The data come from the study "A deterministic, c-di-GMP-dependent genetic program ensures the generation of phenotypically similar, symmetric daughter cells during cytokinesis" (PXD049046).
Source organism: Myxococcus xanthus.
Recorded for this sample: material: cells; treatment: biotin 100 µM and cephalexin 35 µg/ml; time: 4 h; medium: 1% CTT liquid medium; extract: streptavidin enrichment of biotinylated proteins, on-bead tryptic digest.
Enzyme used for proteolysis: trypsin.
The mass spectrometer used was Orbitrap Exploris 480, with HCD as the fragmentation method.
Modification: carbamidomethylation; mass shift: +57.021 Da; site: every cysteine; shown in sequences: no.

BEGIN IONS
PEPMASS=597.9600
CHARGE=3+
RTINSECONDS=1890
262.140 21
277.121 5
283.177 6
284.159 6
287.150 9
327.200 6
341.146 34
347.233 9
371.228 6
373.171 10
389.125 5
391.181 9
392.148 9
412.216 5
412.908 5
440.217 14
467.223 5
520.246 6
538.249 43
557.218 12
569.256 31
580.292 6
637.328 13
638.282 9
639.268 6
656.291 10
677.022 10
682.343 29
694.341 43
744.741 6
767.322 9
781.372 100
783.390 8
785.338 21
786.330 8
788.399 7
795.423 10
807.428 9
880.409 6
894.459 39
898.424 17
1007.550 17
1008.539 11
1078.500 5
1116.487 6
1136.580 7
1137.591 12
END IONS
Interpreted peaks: 262.140 = y(2) +DK | 391.181 = y(3) +E | 538.249 = y(4) +F | 637.328 = y(5) +V | 694.341 = y(6) +G | 781.372 = y(7) +S | 894.459 = y(8) +L | 1007.550 = y(9) +I | 1136.580 = y(10) +E | 788.399 = y(14)^2 | 557.218 = b(5) | 656.291 = b(6) +V | 785.338 = b(7) +E | 898.424 = b(8) +I | 373.171 = y(3)-H2O | 520.246 = y(4)-H2O | 638.282 = b(6)-H2O | 639.268 = b(6)-NH3 | 767.322 = b(7)-H2O | 880.409 = b(8)-H2O | 277.121 = int. FE | 341.146 = int. PDQ | 371.228 = int. ILSG | 392.148 = int. FED | 440.217 = int. PDQV | 569.256 = int. PDQVE | 682.343 = int. PDQVEI
Top hit: SEPDQVEILSGVFEDK - tentative, 50% or SEPDQVELLSGVFEDK - tentative, 50%
I/L variants: identical fragment masses.